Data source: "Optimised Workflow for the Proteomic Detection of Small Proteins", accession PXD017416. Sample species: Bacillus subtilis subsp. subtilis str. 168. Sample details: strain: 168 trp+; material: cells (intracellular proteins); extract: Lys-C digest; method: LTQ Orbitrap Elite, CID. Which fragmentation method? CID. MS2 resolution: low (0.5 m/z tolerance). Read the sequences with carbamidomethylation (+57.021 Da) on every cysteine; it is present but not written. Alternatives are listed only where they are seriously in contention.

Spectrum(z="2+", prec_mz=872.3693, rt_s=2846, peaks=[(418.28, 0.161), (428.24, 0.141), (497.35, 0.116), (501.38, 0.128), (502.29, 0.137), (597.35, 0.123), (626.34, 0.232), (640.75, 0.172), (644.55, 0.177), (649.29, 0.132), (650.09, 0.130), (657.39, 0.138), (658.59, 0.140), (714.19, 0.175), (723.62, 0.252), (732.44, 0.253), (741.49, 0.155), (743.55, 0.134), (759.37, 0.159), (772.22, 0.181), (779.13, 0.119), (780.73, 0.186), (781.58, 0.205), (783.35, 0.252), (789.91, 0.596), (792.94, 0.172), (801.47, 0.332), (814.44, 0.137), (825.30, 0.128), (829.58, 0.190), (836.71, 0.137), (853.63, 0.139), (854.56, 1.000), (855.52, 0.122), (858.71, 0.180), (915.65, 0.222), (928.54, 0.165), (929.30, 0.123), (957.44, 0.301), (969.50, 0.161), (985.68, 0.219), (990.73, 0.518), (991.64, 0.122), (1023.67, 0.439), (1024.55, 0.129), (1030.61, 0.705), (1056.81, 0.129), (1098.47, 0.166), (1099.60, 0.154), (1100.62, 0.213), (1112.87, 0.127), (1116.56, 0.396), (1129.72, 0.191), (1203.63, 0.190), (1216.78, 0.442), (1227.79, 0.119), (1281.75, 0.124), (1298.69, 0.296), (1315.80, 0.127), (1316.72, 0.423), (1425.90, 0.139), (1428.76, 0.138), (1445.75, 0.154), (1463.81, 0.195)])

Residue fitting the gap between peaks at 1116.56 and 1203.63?
The spacing of 87.07 matches serine (S), whose residue mass is 87.03.

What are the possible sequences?
EKQEEDGNGESLFDF
Estimated confidence: secure

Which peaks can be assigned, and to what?
y3 428.24, y7 814.44, y8 928.54, y9 985.68, y10 1100.62, b5 644.55, b6 759.37, b10 1116.56, b11 1203.63, b12 1316.72, b13 1463.81, b14^2 789.91, b4-18 497.35, b5-18 626.34, b6-18 741.49, b9-18 969.50, b12-18 1298.69, b13-18 1445.75

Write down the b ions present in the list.
b5, b6, b10, b11, b12, b13 and b14.

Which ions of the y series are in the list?
y3, y7, y8, y9 and y10.

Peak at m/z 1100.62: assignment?
The identity of the m/z 1100.62 peak is y10: the last 10 residues (DGNGESLFDF), charge 1+.